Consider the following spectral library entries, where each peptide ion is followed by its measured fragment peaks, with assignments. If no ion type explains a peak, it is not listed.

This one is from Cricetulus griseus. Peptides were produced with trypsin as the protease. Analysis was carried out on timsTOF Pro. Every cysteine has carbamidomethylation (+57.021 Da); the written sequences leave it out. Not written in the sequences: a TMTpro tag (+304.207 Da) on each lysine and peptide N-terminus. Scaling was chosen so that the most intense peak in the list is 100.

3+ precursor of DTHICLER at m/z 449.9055
110.072 = 100 (imm H)
158.091 = 13 (y1-NH3+)
287.134 = 6 (y2-NH3+)
304.163 = 2 (y2+)
400.222 = 3 (y3-NH3+)
403.165 = 2 (int(CLE))
417.244 = 2 (y3+)
420.241 = 14 (b1+)
493.296 = 5 (a2+)
521.286 = 7 (b2+)
560.248 = 2 (y4-NH3+)
577.274 = 12 (y4+)
630.352 = 2 (a3+)
658.344 = 2 (b3+)
673.332 = 1 (y5-NH3+)
690.358 = 8 (y5+)
827.411 = 2 (y6+)
Estimated probability: 99%